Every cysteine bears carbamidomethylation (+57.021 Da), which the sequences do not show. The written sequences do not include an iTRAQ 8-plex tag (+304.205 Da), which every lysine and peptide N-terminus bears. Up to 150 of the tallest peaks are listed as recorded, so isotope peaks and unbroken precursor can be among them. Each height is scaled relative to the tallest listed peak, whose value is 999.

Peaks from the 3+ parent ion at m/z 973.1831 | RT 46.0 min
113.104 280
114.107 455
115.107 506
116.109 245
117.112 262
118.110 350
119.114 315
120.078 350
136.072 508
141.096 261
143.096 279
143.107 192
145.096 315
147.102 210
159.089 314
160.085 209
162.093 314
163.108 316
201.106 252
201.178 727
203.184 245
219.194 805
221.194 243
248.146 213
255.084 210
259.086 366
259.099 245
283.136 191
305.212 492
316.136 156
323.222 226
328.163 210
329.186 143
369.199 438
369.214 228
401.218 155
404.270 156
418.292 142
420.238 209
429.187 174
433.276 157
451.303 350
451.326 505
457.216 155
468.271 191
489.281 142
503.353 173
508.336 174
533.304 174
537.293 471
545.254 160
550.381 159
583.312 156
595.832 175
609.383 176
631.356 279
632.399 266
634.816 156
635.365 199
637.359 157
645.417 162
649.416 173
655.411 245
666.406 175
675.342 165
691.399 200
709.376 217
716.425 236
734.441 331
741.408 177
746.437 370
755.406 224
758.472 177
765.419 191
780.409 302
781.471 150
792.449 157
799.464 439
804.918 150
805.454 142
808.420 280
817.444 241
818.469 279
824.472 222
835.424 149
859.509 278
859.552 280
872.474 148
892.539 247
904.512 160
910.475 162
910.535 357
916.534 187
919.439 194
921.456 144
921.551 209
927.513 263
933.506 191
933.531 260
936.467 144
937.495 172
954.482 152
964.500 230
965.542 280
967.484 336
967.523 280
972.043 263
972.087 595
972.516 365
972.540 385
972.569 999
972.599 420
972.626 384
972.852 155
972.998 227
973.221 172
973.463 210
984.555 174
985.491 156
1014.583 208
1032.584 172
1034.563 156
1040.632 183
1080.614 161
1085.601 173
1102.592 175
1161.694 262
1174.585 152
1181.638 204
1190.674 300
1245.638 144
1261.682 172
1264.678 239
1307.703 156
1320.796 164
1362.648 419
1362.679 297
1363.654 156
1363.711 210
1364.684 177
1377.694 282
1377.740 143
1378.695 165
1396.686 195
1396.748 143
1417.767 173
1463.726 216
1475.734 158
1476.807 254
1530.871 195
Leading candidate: VVEGEFTDSQIVVMLGENGTGK (low, 55%)
Observed mass: 2916.527 Da
Interpreted peaks: 113.104 [reporter ion] | 114.107 [reporter ion] | 115.107 [reporter ion] | 116.109 [reporter ion] | 117.112 [reporter ion] | 118.110 [reporter ion] | 119.114 [reporter ion] | 305.212 [tag ion] | 451.326 [y1] | 503.353 [b2] | 508.336 [y2] | 609.383 [y3] | 632.399 [b3] | 666.406 [y4] | 818.469 [b5] | 965.542 [b6] | 967.523 [p-NH3+++] | 1396.686 [b10]

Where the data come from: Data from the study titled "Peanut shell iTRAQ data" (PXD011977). The sample was obtained from Arachis hypogaea. Experimental condition: run type: fraction series; material: shell; extract: high-pH reversed-phase peptide fraction; itraq channels: mixed treatment conditions. Digested with trypsin. The peptides were measured on TripleTOF 5600.